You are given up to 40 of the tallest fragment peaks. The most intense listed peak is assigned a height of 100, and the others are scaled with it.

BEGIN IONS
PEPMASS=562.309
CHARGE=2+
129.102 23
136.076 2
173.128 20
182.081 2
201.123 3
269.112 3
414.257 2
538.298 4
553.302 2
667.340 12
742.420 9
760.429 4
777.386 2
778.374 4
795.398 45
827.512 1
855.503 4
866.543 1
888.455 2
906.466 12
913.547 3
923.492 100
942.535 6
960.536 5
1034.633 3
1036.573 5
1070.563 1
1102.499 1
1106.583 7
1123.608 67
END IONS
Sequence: SIKQERISY, very high
Mods: none | Chemical formula: C49H82N14O16 | Calculated mass: 1122.6033 Da | Intensity explained: 85% | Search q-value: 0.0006 | From protein: Transcription factor ETV6 (ETV6, P41212) | Stretches of unproven order: none
Matched peaks: 923.492 is y7, 1123.608 is precursor, 795.398 is y6, 173.128 is a2, 667.340 is y5, 906.466 is y7-NH3, 742.420 is b6, 942.535 is b8, 1036.573 is y8, 855.503 is b7, 538.298 is y4, 778.374 is y6-NH3, 201.123 is b2, 269.112 is y2, 182.081 is y1, 777.386 is y6-H2O, 136.076 is immonium Y, 553.302 is precursor-H2O(2+), 827.512 is a7

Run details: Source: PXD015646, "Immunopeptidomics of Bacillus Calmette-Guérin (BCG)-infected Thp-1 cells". Conditions of this sample: organism: Homo sapiens infected with Mycobacterium bovis BCG; strain: THP-1; material: macrophage-like cells (PMA-differentiated); treatment: infection with BCG-GFP; extract: HLA class I-bound peptides (W6/32 immunoprecipitation); fraction: pooled even HPLC fractions. The samples were not digested with a protease. The spectra were recorded on Orbitrap Fusion Lumos.